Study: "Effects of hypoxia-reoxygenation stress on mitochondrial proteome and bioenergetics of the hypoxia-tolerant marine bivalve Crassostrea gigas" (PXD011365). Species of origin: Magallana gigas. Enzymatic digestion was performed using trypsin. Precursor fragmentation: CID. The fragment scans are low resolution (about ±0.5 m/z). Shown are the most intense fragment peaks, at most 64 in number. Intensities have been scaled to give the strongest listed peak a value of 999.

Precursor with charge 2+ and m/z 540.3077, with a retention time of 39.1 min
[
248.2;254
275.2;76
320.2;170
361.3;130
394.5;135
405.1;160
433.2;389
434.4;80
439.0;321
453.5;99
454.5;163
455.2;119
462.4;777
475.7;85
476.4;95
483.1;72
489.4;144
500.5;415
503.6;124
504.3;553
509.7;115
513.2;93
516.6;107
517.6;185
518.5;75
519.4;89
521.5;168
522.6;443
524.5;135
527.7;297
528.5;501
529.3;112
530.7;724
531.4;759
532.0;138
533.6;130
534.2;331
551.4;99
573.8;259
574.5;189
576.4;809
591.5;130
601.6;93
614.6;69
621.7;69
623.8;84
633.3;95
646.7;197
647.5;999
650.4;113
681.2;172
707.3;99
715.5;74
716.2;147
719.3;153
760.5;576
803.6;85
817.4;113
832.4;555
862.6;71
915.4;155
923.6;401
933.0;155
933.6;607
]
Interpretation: GVYIASQLTK
Confidence: 99%
Lower-ranked matches: -
Mods: none | Elemental formula: C49H82N12O15 | Precursor mass error: -1.3 ppm | Intensity explained: 47% | Order not fixed by the main ion series: G1-V2
Peak assignments: y2+ at 248.2, b3+ at 320.2, y3+ at 361.3, b4+ at 433.2, b4+ 13C at 434.4, y8++ at 462.4, y4+ at 489.4, b5+ at 504.3, parent-H2O++ at 531.4, y5+ at 576.4, y6+ at 647.5, y7+ at 760.5, b8+ at 832.4, y8+ at 923.6, b9+ at 933.6